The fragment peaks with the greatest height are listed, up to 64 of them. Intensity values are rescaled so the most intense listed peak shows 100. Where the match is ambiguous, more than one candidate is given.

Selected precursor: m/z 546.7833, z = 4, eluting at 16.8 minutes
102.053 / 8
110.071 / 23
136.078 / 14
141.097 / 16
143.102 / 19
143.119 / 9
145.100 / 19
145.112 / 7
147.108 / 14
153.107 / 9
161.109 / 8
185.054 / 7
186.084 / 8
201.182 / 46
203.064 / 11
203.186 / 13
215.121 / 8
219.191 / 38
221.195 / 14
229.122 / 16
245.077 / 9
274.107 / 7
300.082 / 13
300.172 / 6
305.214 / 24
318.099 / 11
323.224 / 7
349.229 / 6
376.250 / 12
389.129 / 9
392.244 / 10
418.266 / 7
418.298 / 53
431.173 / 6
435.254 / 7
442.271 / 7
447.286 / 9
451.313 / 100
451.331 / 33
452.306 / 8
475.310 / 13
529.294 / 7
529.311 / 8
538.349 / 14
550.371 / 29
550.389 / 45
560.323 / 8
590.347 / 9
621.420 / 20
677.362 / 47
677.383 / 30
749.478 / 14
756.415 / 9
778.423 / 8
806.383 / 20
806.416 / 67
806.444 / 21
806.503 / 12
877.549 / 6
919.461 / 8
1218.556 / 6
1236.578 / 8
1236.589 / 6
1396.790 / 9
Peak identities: tag ion (305.21), GSDE internal (389.13), b1 (418.30), y1 (451.31), b2 (475.31), y2 (550.39), y3 (621.42), b4 (677.38), y5 (749.48), a5 (778.42), b5 (806.42), y6 (806.50), y7 (877.55), b9-H2O (1218.56), b9 (1236.59)
Plausible peptides:
1. (+304.21)-LGSDELDSDAAGGAAVK(+304.21)	confident
Molecular formula: C78[13C]14H154N24[15N]2O34
Precursor error: -22.4 ppm
Share of listed intensity explained: 39%
Bond coverage: 11 of 16
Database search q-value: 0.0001
Source protein: Pro-apoptotic serine protease NMA111 (Ahy_B03g063014, A0A444ZVZ5)
Protein's organism: Arachis hypogaea
Stretches of unproven order: S3-D4, L6-D9, G13-A14

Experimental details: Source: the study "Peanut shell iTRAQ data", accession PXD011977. Taxonomy: Arachis hypogaea. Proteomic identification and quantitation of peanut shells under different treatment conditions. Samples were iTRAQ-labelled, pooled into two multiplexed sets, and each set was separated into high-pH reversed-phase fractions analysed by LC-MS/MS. The sample: run type: fraction series; material: shell; extract: high-pH reversed-phase peptide fraction; itraq channels: mixed treatment conditions. Cleavage enzyme: trypsin. Measured on TripleTOF 5600.